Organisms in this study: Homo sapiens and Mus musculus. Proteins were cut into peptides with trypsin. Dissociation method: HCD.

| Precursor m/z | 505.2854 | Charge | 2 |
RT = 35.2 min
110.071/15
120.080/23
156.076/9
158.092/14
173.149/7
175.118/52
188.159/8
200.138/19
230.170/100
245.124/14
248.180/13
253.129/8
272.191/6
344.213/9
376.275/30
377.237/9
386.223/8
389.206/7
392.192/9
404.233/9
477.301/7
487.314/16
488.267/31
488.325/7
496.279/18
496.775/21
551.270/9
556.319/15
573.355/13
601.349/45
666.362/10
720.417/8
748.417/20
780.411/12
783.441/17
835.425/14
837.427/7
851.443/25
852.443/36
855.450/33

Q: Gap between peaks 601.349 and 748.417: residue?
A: The residue mass of phenylalanine (F) is 147.068, which matches the gap of 147.068.

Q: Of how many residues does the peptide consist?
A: The peptide is 7 residues long.

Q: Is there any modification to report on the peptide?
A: Yes (a TMT 6/10/11-plex tag on the N-terminus).

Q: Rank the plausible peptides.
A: [+229.1629]-NGSLFSR (confident, 98%)

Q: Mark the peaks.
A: y1 175.12, y6 666.36, b1 344.21, b3 488.27, b4 601.35, b5 748.42, y1-NH3 158.09, y2-NH3 245.12, y3-NH3 392.19, a4 573.36, parent-H2O²⁺ 496.28, parent-NH3²⁺ 496.78, imm. F 120.08, cleaved tag 230.17

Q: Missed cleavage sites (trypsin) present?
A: There are none.

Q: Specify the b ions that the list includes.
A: b1, b3, b4 and b5.

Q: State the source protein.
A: Leucine-rich repeat transmembrane protein FLRT3 (FLRT3, Q9NZU0, Homo sapiens), residues 555 to 561 (shared; other genes: 1).